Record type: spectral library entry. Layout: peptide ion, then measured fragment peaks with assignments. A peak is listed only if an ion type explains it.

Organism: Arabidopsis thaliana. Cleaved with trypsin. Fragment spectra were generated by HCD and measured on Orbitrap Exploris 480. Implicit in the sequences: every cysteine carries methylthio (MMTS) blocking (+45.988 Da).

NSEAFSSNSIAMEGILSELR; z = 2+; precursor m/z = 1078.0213
120.08,"6" "imm. F";
174.09,"7" "a2";
175.12,"12" "y1";
184.07,"4" "b2-H2O";
185.06,"7" "b2-NH3";
201.09,"4" "internal-EA";
202.08,"33" "b2";
217.08,"6" "internal-SE";
288.12,"8" "internal-SEA";
288.20,"14" "y2";
313.12,"13" "b3-H2O";
314.10,"5" "b3-NH3";
331.13,"37" "b3";
348.16,"4" "internal-EAF";
384.15,"18" "b4-H2O";
385.14,"16" "b4-NH3";
402.16,"34" "b4";
417.25,"7" "y3";
504.28,"24" "y4";
521.24,"4" "a5";
531.22,"4" "b5-H2O";
532.21,"8" "b5-NH3";
549.23,"12" "b5";
617.36,"34" "y5";
619.24,"4" "b6-NH3";
730.44,"4" "y6";
787.47,"41" "y7";
916.51,"34" "y8";
1047.56,"46" "y9";
1118.59,"100" "y10";
1231.68,"24" "y11";
1318.71,"37" "y12";
1432.75,"29" "y13";
1502.77,"7" "y14-NH3";
1519.79,"46" "y14";
1588.82,"6" "y15-H2O";
1589.79,"11" "y15-NH3";
1606.81,"71" "y15";
1736.85,"5" "y16-NH3";
1753.89,"37" "y16";
1824.92,"17" "y17"
Assignment confidence: confident, 99%

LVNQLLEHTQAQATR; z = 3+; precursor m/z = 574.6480
175.12,"8" "y1";
185.17,"100" "a2";
213.16,"27" "b2";
214.12,"4" "internal-VN";
214.16,"3" "internal-QL-CO";
242.15,"3" "internal-QL";
243.11,"41" "internal-NQ";
267.11,"4" "internal-EH";
276.17,"3" "y2";
327.20,"4" "b3";
342.18,"4" "internal-VNQ";
347.20,"8" "y3";
356.19,"22" "internal-NQL";
380.19,"3" "internal-LEH";
447.73,"12" "y8-H2O²⁺";
455.26,"4" "b4";
456.74,"20" "y8²⁺";
469.28,"5" "internal-NQLL";
475.26,"9" "y4";
512.25,"7" "y9-H2O²⁺";
521.26,"7" "y9²⁺";
546.30,"16" "y5";
568.79,"7" "y10-H2O²⁺";
577.80,"21" "y10²⁺";
625.34,"7" "y11-H2O²⁺";
634.34,"23" "y11²⁺";
674.36,"19" "y6";
689.37,"7" "y12-H2O²⁺";
689.86,"18" "y12-NH3²⁺";
698.37,"6" "y12²⁺";
746.39,"8" "y13-H2O²⁺";
746.88,"17" "y13-NH3²⁺";
755.39,"47" "y13²⁺";
775.41,"38" "y7";
796.41,"4" "y14-NH3²⁺";
804.93,"11" "y14²⁺";
912.47,"38" "y8";
1023.50,"5" "y9-H2O";
1041.51,"38" "y9";
1154.59,"29" "y10";
1267.68,"14" "y11"
Assignment confidence: confident, 99%

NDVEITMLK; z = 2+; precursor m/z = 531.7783
129.10,"17" "y1-H2O";
130.09,"12" "y1-NH3";
147.11,"30" "y1";
187.11,"12" "internal-DV-CO";
201.12,"6" "internal-VE-CO";
202.08,"44" "a2";
205.10,"4" "internal-TM-CO";
212.07,"8" "b2-H2O";
213.05,"9" "b2-NH3";
215.10,"5" "internal-DV";
215.14,"8" "internal-IT";
229.12,"11" "internal-VE";
230.08,"100" "b2";
233.10,"13" "internal-TM";
242.19,"5" "y2-H2O";
243.13,"6" "internal-EI";
260.20,"34" "y2";
311.14,"4" "b3-H2O";
312.12,"11" "b3-NH3";
326.17,"17" "internal-EIT-H2O";
328.17,"9" "internal-ITM-H2O";
329.15,"29" "b3";
342.20,"4" "internal-VEI";
344.15,"6" "internal-DVE";
344.18,"15" "internal-EIT";
346.18,"8" "internal-ITM";
391.24,"28" "y3";
443.25,"5" "internal-VEIT";
458.19,"4" "b4";
475.22,"11" "internal-EITM";
492.29,"52" "y4";
605.37,"43" "y5";
716.40,"26" "y6-H2O";
734.41,"97" "y6";
833.48,"46" "y7";
948.51,"17" "y8"
Assignment confidence: confident, 99%

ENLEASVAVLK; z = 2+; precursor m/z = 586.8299
129.10,"15" "y1-H2O";
130.09,"10" "y1-NH3";
147.11,"27" "y1";
200.14,"10" "internal-NL-CO";
215.14,"9" "internal-LE-CO";
216.10,"11" "a2";
226.08,"55" "b2-H2O";
227.07,"12" "b2-NH3";
228.14,"4" "internal-NL";
240.14,"7" "internal-ASV-H2O";
243.14,"17" "internal-LE";
244.09,"70" "b2";
258.15,"12" "internal-ASV";
260.20,"35" "y2";
314.17,"5" "internal-LEA";
329.18,"25" "a3";
339.17,"28" "b3-H2O";
340.15,"7" "b3-NH3";
357.18,"12" "b3";
357.21,"9" "internal-SVAV";
359.27,"20" "y3";
430.30,"24" "y4";
468.21,"9" "b4-H2O";
529.37,"12" "y5";
616.40,"44" "y6";
687.44,"100" "y7";
798.47,"18" "y8-H2O";
816.48,"71" "y8";
929.57,"31" "y9"
Assignment confidence: confident, 99%